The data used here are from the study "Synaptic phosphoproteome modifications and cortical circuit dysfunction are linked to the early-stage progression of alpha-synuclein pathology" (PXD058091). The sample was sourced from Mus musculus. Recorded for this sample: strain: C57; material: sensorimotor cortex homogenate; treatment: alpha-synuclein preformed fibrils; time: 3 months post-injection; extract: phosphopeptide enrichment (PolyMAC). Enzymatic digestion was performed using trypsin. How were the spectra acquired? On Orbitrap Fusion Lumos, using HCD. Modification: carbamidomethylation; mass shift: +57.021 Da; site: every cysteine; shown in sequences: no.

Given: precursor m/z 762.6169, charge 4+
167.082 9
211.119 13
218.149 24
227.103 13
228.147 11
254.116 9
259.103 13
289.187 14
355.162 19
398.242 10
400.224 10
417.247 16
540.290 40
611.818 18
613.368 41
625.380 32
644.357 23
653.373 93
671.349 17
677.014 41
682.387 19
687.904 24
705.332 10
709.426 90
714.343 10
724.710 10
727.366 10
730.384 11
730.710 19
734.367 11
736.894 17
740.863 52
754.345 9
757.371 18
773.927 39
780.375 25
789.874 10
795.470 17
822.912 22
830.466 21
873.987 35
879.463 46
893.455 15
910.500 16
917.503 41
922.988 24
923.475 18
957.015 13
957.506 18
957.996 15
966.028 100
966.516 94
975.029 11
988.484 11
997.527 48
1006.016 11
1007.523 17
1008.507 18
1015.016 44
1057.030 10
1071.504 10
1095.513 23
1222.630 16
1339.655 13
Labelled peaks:
m/z 218.149: y2+
m/z 289.187: y3+
m/z 417.247: y4+
m/z 613.368: y6+
m/z 780.375: y7+
m/z 893.455: y8+
m/z 1095.513: y10+
m/z 228.147: b2+
m/z 540.290: b5+
m/z 653.373: b6+
m/z 879.463: b8+
m/z 1007.523: b9+
m/z 1339.655: b13+
m/z 734.367: b14++
m/z 400.224: y4-NH3+
m/z 682.387: y7-H3PO4+
m/z 795.470: y8-H3PO4+
m/z 398.242: y8-H3PO4++
m/z 910.500: y9-H3PO4+
m/z 997.527: y10-H3PO4+
m/z 211.119: b2-NH3+
m/z 789.874: b15-NH3++
m/z 625.380: a6+
m/z 259.103: internal NGS
m/z 355.162: internal PEQ
Proposed peptide: ARPSQLPEQSSSAQQNGSVSDIS(ph)PVQAAK [0.99]
Chemical formula: C122H204N39O50P; Mass error: +0.9 ppm; Cleavages seen: 14 of 28; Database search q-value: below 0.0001; Organism: Mus musculus; Precursor neutral mass: 3046.438 Da